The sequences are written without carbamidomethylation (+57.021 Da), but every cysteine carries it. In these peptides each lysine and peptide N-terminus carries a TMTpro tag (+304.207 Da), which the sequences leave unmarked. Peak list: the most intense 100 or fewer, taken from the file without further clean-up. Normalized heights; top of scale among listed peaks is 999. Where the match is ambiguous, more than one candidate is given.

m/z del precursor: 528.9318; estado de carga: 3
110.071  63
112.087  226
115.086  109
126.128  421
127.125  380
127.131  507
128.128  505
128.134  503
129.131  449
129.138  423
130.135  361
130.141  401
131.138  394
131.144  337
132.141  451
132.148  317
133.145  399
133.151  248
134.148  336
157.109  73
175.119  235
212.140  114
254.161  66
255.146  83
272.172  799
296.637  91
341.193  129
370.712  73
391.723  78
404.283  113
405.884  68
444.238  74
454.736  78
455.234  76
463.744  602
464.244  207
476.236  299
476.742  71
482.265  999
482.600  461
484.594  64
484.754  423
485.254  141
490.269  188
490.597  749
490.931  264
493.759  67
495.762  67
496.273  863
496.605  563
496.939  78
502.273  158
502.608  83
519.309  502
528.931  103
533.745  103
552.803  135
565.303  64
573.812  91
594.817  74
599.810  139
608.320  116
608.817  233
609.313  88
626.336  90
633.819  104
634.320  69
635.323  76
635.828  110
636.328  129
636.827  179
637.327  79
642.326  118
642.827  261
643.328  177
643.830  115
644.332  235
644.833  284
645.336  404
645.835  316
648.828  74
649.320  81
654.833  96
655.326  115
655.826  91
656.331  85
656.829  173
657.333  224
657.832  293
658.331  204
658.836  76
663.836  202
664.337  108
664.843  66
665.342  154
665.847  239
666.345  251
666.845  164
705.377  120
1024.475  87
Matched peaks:
175.119 y1 +R
272.172 y2 +P
533.745 y8(2+)
404.283 b1 +V
519.309 b2 +D
705.377 b4 +GE
495.762 b6(2+) +RE
573.812 b7(2+) +R
157.109 y1-H2O
254.161 y2-H2O
255.146 y2-NH3
341.193 y3-H3PO4
626.336 y5-H3PO4
391.723 y6-H3PO4(2+)
484.754 y8-H3PO4(2+)
565.303 b7-NH3(2+)
608.320 b8-H3PO4(2+)
496.273 p-H3PO4(3+)
528.931 p(3+)
112.087 imm. R-NH3
126.128 tag reporter
127.125 tag reporter
127.131 tag reporter
128.128 tag reporter
128.134 tag reporter
129.131 tag reporter
129.138 tag reporter
130.135 tag reporter
130.141 tag reporter
131.138 tag reporter
131.144 tag reporter
132.141 tag reporter
132.148 tag reporter
133.145 tag reporter
133.151 tag reporter
134.148 tag reporter
485.254 y8-H3PO4(2+) M+1
496.605 p-H3PO4(3+) M+1
496.939 p-H3PO4(3+) M+2
Peptide matches:
#1 VDGERERS[+79.9663]PR, confident
Elemental formula: C55[13C]7H107N20[15N]2O24P
Theoretical neutral mass: 1583.7742 Da
Mass error: -0.4 ppm
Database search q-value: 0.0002
Organism: Homo sapiens
Precursor neutral mass: 1583.774 Da

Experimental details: Taxonomy: Homo sapiens. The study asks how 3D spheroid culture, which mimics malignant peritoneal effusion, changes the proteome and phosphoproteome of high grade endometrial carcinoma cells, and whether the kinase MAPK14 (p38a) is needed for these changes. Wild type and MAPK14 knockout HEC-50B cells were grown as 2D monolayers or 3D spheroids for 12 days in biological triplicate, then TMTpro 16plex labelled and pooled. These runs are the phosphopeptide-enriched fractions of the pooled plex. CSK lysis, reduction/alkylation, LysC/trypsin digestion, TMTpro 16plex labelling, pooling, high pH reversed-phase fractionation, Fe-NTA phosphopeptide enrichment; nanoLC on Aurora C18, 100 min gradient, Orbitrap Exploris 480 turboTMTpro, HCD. The sample: strain: HEC-50B; material: cells; time: 12 days culture; extract: phosphopeptides (Fe-NTA enrichment); mixed conditions: wild type and MAPK14 knockout, 2D monolayer and 3D spheroid; fraction: 4. The protein sample was treated with trypsin for digestion. Tandem mass spectra were obtained on Orbitrap Exploris 480 by means of HCD fragmentation.